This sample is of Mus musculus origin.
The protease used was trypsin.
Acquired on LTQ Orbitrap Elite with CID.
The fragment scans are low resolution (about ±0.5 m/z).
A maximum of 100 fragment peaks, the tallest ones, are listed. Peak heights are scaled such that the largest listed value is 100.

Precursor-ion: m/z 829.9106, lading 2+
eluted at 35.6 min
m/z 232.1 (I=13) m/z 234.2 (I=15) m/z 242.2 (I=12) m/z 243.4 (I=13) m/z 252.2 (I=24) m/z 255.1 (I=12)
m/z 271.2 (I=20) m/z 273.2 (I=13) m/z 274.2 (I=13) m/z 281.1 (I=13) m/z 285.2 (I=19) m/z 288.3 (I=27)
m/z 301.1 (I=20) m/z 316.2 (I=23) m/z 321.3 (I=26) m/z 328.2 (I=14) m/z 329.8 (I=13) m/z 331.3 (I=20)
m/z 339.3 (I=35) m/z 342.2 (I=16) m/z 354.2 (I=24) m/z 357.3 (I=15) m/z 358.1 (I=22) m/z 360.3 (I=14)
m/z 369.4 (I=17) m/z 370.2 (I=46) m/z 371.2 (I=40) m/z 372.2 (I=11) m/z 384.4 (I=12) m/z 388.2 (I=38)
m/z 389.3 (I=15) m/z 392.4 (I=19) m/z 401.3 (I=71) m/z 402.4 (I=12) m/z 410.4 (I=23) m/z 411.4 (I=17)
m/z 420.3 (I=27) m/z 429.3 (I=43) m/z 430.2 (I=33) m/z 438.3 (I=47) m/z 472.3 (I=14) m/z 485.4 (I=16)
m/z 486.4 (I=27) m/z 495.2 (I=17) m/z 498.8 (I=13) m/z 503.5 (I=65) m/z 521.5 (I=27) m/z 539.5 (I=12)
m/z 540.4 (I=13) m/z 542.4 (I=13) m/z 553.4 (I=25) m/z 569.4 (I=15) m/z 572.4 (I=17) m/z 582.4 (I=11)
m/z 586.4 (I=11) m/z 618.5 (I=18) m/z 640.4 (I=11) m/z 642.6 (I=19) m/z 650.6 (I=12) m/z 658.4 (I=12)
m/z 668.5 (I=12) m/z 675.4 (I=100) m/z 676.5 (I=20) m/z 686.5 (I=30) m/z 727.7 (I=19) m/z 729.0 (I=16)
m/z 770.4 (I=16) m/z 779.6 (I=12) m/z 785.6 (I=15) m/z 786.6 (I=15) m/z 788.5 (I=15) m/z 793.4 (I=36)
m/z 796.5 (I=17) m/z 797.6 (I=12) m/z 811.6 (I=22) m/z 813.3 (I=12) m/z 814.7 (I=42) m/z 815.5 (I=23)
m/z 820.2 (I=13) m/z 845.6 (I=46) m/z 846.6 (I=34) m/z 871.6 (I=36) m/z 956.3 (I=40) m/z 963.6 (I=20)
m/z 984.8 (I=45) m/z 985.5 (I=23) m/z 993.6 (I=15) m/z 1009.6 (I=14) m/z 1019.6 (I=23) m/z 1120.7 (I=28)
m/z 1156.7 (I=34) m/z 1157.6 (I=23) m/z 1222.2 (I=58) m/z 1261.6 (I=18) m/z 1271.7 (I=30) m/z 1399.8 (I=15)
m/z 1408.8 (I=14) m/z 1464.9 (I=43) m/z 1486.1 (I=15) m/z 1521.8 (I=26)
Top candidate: HGGSVTFQGIGDDQIK (confidence 99%)
Mods: none
Molecular formula: C71H111N21O25
Taxon: Mus musculus
Observed mass: 1657.807 Da
Stretches of unproven order: I15-K16
Explained peaks: y3 +QIK = 388.2; y4 +D = 503.5; y5 +D = 618.5; y6 +G = 675.4; y7 +I = 788.5; y8 +G = 845.6; y10 +FQ = 1120.7; y14 = 1464.9; y15 +G = 1521.8; b3 +HGG = 252.2; b4 +S = 339.3; b5 +V = 438.3; b6 +T = 539.5; b7 +F = 686.5; b8 +Q = 814.7; b9 +G = 871.6; b10 +I = 984.8; b12 +GD = 1156.7; b13 +D = 1271.7; b14 +Q = 1399.8; y2-NH3 = 243.4; y4-H2O = 485.4; y4-NH3 = 486.4; b3-H2O = 234.2; b4-H2O = 321.3; b5-H2O = 420.3; b7-H2O = 668.5; b8-H2O = 796.5; a5 = 410.4; b6-H2O or b11++ = 521.5; y6-NH3 or a7 = 658.4; y6 13C = 676.5; b8 13C = 815.5; b12 13C = 1157.6